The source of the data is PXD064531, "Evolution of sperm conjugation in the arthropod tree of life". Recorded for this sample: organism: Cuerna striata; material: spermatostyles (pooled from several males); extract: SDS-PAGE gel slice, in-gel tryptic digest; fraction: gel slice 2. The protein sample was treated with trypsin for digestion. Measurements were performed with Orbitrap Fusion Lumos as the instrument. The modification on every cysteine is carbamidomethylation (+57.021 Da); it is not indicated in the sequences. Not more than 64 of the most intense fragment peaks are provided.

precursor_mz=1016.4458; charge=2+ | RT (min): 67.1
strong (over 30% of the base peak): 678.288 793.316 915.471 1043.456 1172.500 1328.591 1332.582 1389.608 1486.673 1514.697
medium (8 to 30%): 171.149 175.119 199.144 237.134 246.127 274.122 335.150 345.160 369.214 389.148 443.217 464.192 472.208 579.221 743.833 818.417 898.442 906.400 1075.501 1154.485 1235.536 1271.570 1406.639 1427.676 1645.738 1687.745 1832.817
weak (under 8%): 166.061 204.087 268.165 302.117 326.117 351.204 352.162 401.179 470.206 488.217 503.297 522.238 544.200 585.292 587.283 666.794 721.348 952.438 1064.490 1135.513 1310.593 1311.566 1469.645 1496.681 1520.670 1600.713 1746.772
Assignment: CLASNPGPCCPPSMGLTGR (0.99)
PTMs: only the fixed ones
Error: -1.2 ppm
Bond coverage: 12 of 18
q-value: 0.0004
Specificity: one end was not made by the enzyme
Residues whose order the peaks leave open: C1-L2, P12-M14, G15-G18
Assignments:
175.119 → y1
503.297 → y5
818.417 → y8
915.471 → y9
1075.501 → y10
1235.536 → y11
1332.582 → y12
666.794 → y12^2+
1389.608 → y13
1486.673 → y14
743.833 → y14^2+
1600.713 → y15
1687.745 → y16
274.122 → b2
345.160 → b3
898.442 → y9-NH3
1469.645 → y14-NH3
246.127 → a2
470.206 → int. PPSMG
587.283 → int. PSMGLT